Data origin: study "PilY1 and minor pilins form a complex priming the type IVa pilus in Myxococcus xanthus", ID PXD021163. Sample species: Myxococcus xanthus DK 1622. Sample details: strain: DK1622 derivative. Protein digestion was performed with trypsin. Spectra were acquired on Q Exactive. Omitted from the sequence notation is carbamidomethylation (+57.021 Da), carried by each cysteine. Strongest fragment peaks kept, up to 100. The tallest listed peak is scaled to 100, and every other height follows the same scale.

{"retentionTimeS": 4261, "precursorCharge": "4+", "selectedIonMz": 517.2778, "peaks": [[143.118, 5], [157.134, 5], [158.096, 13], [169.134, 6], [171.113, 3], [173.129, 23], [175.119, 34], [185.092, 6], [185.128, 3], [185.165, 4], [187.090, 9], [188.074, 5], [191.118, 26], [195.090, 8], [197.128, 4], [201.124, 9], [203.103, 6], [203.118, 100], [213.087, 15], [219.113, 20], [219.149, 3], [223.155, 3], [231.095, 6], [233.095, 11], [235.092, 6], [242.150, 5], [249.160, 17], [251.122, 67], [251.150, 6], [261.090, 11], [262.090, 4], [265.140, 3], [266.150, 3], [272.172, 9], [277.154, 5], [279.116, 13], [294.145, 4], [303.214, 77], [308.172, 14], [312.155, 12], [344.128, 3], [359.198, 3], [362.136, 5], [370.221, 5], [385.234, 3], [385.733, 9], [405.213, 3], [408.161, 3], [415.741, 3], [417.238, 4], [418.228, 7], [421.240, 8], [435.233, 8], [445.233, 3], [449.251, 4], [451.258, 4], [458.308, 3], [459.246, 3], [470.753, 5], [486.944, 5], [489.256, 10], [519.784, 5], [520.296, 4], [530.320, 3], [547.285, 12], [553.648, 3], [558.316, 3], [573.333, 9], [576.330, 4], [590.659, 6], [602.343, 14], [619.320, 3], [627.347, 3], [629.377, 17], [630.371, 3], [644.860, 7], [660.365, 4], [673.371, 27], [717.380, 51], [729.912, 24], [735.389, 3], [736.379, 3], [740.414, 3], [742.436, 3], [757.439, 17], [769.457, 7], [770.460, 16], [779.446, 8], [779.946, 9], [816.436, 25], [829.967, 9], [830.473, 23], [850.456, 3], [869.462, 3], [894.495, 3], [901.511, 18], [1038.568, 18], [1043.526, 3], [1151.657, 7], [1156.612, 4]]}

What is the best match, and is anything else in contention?
  FMETVLGHLHALGIEDKR - very strong

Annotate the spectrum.
- 303.21: y2
- 251.12: a2
- 175.12: y1
- 673.37: y12^2
- 729.91: y13^2
- 830.47: y7
- 173.13: int(TV-CO)
- 1038.57: y9
- 901.51: y8
- 308.17: int(LGH)
- 279.12: b2
- 547.29: y4
- 261.09: int(ME)
- 233.10: int(ME-CO)
- 201.12: int(TV)
- 829.97: y15^2
- 779.95: y14^2 isotope
- 779.45: y14^2
- 195.09: int(GH)
- 644.86: y11^2
- 1151.66: y10
- 251.15: int(HL)
- 157.13: int(AL-CO)
- 486.94: y13^3
- 519.78: y9^2
- 143.12: int(LG-CO)
- 362.14: int(MET)
- 242.15: int(ALG)
- 576.33: y10^2
- 449.25: y12^3
- 451.26: y8^2
- 660.37: y5
- 894.50: y16^2
- 415.74: y7^2
- 185.13: int(AL)
- 171.11: int(LG)
- 445.23: int(GHLH)
- 265.14: y4-H2O^2
- 359.20: y6^2
- 408.16: b3
- 223.16: int(HL-CO)
- 459.25: int(HLHA)
- 344.13: int(MET-H2O)
- 553.65: y15^3

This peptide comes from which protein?
Oxidoreductase, NAD-dependent (MXAN_6016, Q1CZM2), residues 321 to 338.

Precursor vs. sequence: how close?
Calculated m/z: 517.2767; error: +2.0 ppm.